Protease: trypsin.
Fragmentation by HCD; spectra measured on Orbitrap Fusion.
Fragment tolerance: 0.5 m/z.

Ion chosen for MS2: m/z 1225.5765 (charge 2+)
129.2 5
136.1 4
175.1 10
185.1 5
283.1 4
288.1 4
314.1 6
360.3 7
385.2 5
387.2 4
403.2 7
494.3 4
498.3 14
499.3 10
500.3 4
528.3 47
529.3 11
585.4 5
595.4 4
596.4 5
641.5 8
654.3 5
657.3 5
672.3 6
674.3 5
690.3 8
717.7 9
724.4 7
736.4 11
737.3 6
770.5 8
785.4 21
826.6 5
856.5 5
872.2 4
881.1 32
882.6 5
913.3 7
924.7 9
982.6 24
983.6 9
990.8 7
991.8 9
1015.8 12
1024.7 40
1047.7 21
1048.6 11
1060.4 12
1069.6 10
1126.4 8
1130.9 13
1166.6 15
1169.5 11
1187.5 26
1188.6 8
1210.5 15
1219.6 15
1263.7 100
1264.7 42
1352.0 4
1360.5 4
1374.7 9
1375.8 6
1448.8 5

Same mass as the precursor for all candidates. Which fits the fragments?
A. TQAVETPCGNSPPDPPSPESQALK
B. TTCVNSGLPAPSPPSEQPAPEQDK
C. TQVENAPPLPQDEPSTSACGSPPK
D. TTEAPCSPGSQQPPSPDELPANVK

Candidate D. The b and y ions that match come to 1 for A, 0 for B, 1 for C and 16 for D.

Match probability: 99%
Ion assignments: y1-H2O+ at 129.2, a2+ at 175.1, b2-H2O+ at 185.1, b3-H2O+ at 314.1, y3+ at 360.3, b4-H2O+ at 385.2, b4+ at 403.2, y5+ at 528.3, y5+ iso1 at 529.3, b6-H2O+ at 585.4, y6+ at 641.5, b7-H2O+ at 672.3, b7+ at 690.3, y7+ at 770.5, y17++ at 881.1, b10-H2O+ at 913.3, y18++ at 924.7, y9+ at 982.6, y9+ iso1 at 983.6, y20-H2O++ at 1015.8, y20++ at 1024.7, y21++ at 1060.4, y10+ at 1069.6, y11+ at 1166.6, b12-H2O+ at 1169.5, b12+ at 1187.5, b12+ iso1 at 1188.6, y12+ at 1263.7, y12+ iso1 at 1264.7, y13-NH3+ at 1374.7, y13-NH3+ iso1 at 1375.8